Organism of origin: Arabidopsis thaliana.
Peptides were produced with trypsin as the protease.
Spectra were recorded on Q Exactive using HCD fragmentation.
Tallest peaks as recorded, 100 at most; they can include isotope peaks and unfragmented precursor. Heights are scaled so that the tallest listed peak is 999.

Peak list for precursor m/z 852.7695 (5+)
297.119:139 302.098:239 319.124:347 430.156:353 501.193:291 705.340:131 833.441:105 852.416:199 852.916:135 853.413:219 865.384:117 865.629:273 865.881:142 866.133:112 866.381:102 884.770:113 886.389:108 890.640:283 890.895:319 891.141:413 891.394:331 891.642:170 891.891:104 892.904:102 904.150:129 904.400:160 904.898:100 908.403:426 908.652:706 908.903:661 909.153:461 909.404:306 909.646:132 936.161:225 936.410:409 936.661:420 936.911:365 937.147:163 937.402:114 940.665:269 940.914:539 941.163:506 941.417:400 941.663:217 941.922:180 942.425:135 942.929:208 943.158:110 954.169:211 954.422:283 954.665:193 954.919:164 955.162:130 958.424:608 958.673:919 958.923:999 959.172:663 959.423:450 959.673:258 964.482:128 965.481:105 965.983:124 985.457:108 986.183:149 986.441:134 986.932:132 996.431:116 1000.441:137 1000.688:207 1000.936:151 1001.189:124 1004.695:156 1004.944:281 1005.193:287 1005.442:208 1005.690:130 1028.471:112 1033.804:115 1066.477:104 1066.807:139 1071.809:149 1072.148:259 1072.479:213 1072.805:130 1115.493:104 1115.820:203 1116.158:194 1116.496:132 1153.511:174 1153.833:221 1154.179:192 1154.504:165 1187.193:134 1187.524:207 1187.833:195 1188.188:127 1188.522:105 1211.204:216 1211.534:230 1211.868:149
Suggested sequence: DEGQAEATNM[Oxidation]DEDADGKKEQTDDGVSVEDTVMKENVESK
Match probability: 0.65
Next best: DEGQAEATNMDEDADGKKEQTDDGVSVEDTVM[Oxidation]KENVESK (confidence 0.30)
Precursor neutral mass: 4258.811 Da
Assigned peaks (best match): 302.10 [b3], 430.16 [b4], 501.19 [b5], 705.34 [y6], 833.44 [y7], 884.77 [y24+++], 964.48 [y8], 965.48 [y8 13C], 1066.48 [y29+++], 1066.81 [y29+++ 13C], 1115.49 [y30+++], 1115.82 [y30+++ 13C], 1116.16 [y30+++ 13C2], 1116.50 [y30+++ 13C3], 1153.51 [y31+++], 1187.19 [y32+++], 1187.52 [y32+++ 13C]